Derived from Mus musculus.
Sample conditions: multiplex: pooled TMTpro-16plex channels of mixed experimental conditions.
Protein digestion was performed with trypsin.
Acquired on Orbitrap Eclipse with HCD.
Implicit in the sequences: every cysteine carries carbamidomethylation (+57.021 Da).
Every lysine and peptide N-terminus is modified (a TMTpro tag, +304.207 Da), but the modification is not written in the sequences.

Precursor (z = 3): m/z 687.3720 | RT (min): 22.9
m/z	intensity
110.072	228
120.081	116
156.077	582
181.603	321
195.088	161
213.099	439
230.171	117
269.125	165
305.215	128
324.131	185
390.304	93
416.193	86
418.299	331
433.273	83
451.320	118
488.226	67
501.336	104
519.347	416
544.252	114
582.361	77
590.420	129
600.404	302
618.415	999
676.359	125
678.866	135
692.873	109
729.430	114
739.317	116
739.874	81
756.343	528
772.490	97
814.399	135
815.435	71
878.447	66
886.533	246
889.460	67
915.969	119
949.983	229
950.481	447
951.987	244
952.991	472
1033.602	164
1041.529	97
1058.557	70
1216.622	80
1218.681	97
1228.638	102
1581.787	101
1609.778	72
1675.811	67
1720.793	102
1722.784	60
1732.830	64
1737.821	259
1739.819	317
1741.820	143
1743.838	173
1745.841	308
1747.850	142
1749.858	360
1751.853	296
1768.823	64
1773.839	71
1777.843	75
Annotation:
120.08,F immonium
305.22,cleaved tag
433.27,b1
451.32,y1
582.36,y2
676.36,b3
692.87,y8 2+
729.43,y3
739.87,b9 2+
815.44,b4-NH3
889.46,y4
1041.53,b6-NH3
1058.56,b6
1228.64,y7
1581.79,a10
1609.78,b10
Sequences that fit:
#1 QQDRPEICFMK - 90%
Chemical formula: C77[13C]14H148N20[15N]4O25S2; Calculated mass: 2059.0840 Da; Share of listed intensity explained: 13%; Cleavages seen: 8 of 10; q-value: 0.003; Taxon: Mus musculus